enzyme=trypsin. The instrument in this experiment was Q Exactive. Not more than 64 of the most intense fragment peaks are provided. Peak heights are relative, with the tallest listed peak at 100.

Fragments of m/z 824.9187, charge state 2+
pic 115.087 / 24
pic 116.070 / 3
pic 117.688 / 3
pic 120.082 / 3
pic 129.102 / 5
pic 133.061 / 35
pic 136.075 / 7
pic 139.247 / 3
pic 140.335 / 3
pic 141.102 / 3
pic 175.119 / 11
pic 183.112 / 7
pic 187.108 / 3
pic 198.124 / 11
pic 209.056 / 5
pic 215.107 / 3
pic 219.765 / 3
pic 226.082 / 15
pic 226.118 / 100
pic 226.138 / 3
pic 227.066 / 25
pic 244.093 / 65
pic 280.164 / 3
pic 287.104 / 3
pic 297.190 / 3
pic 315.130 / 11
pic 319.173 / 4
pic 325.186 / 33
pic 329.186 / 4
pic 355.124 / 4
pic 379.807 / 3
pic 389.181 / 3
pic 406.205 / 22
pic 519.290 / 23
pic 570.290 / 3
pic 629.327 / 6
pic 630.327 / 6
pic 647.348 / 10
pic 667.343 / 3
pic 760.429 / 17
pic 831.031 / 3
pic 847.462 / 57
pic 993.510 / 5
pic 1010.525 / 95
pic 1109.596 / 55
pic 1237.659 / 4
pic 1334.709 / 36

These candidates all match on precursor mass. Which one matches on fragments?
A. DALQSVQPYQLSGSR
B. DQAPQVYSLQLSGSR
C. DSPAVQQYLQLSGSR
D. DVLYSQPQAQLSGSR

B fits best. Number of matched b and y ions: 5 for A, 13 for B, 6 for C and 6 for D.

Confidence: 99%
Assigned peaks: immonium Y 136.08, y1 175.12, PQ-CO internal 198.12, b2-H2O 226.08, PQ internal 226.12, b2-NH3 227.07, b2 244.09, b3 315.13, y3 319.17, PQV internal 325.19, y4-NH3 389.18, y4 406.21, y5 519.29, y6-NH3 630.33, y6 647.35, y7 760.43, y8 847.46, y9-NH3 993.51, y9 1010.53, y10 1109.60, y11 1237.66, y12 1334.71